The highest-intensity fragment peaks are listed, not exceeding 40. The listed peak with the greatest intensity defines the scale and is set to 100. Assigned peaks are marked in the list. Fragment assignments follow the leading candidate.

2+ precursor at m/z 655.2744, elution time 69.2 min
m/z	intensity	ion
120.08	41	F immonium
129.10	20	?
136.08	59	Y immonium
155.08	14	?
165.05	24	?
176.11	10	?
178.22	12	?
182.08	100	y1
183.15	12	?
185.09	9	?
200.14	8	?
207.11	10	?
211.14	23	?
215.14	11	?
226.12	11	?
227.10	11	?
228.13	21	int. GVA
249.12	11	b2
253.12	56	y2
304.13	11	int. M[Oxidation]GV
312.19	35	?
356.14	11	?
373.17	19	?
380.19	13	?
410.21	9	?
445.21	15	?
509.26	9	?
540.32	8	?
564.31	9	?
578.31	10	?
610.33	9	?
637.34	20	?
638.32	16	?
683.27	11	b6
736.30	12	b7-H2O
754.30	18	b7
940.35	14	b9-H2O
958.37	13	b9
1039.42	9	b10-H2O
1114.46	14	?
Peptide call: FTDDGFAM[Oxidation]GVAY (confidence 99%)
Elemental formula: C59H80N12O20S
Monoisotopic mass: 1308.5333 Da
Precursor mass error: +0.8 ppm
Backbone bonds with an ion: 6 of 11
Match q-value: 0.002
Protein: WASH complex subunit 4 (WASHC4, Q2M389)
Neutral mass: 1308.534 Da

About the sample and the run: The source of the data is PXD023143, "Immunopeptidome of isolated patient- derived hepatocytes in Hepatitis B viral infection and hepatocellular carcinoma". The sample material stems from Homo sapiens. The study maps HLA class I peptides presented by primary hepatocytes isolated from liver tissue of patients with HBV infection and/or hepatocellular carcinoma, to find HBV-derived and tumour-associated antigen peptides for immunotherapy. Hepatocytes from tumour-free and tumour tissues were isolated without perfusion, HLA-I complexes were immunoprecipitated, and the eluted peptides were identified by LC-MS/MS. The sample: extract: HLA-I bound peptides (immunoprecipitation). The peptides under study were measured in the absence of a protease digestion step. Data were collected with HCD fragmentation on Orbitrap Fusion Lumos.